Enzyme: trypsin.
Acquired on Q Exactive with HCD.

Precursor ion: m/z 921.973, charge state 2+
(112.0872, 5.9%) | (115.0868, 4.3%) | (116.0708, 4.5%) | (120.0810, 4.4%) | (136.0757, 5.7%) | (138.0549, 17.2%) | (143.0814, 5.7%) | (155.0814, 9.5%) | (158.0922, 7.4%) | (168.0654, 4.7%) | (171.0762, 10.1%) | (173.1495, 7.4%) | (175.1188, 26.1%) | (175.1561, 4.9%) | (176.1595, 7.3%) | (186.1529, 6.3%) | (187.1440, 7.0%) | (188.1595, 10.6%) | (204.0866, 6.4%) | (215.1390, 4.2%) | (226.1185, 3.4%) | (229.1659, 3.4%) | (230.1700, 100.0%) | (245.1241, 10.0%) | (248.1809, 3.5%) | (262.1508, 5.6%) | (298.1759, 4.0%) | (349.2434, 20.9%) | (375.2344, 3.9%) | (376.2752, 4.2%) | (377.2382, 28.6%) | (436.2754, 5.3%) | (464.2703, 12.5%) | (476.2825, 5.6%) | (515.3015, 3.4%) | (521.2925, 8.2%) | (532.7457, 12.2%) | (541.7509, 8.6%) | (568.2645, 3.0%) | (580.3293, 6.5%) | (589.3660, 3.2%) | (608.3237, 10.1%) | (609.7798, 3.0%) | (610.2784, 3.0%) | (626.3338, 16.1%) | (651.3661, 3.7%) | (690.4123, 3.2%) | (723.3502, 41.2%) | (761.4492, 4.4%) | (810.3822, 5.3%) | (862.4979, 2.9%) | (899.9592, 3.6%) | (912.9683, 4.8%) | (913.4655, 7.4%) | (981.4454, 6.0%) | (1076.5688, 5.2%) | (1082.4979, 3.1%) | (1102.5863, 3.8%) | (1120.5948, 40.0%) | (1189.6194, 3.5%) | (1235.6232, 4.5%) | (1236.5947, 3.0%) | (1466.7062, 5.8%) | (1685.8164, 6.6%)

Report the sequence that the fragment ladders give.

Neutral mass 1841.931 Da (precursor m/z 921.973, 2+).

y series, reading in from the C-terminus, initial value water plus a proton (19.018):
y1 175.1188: +156.1010 = R
y2 262.1508: +87.0320 = S
y3 375.2344: +113.0836 = L/I
y4 476.2825: +101.0481 = T
y5 589.3660: +113.0835 = L/I
y6 690.4123: +101.0463 = T
y7 761.4492: +71.0369 = A
y8 862.4979: +101.0487 = T
y? 1120.5948: +258.0969 = maybe E + E
y? 1235.6232: +115.0284 = maybe D
y? 1466.7062: +231.0830 = tentatively A + C(+57.02), order unknown
Beyond the last y ion, up to the whole peptide (MH+): 376.23 = F with the terminal +229.16

b-ion ladder, read starting at the N-terminus, from a single proton (1.007):
b1 377.2382: +376.2309 = F with the terminal +229.16
b2 464.2703: +87.0321 = S
b3 521.2925: +57.0222 = G
b4 608.3237: +87.0312 = S
b5 723.3502: +115.0265 = maybe D
b6 810.3822: +87.0320 = S
b8 981.4454: +171.0632 = tentatively G + N, order unknown
b9 1082.4979: +101.0525 = T

These singly charged ions give only part of the sequence: (tmt)-FSGS(115.0265 Da)S(171.0632 Da)TATLTLSR. Mass does not tell L from I, so L stands for either.

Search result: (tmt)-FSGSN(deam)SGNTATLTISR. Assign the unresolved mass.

115.0265 = N(deam) (calculated 115.027)
171.0632 = GN (calculated 171.064)
Peptide mass: 1841.932 Da (calculated).

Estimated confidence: almost certain
Matched peaks: 175.1188 -> y1+; 262.1508 -> y2+; 375.2344 -> y3+; 476.2825 -> y4+; 589.3660 -> y5+; 690.4123 -> y6+; 761.4492 -> y7+; 862.4979 -> y8+; 1120.5948 -> y11+; 1235.6232 -> y12+; 1466.7062 -> y15+; 377.2382 -> b1+; 464.2703 -> b2+; 521.2925 -> b3+; 608.3237 -> b4+; 723.3502 -> b5+; 810.3822 -> b6+; 981.4454 -> b8+; 1082.4979 -> b9+; 158.0922 -> y1-NH3+; 245.1241 -> y2-NH3+; 1102.5863 -> y11-H2O+; 349.2434 -> a1+; 436.2754 -> a2+; 580.3293 -> a4+; 912.9683 -> precursor-H2O++; 913.4655 -> precursor-NH3++; 187.1440 -> int TL-CO; 215.1390 -> int TL; 112.0872 -> imm R-NH3; 120.0810 -> imm F; 230.1700 -> intact tag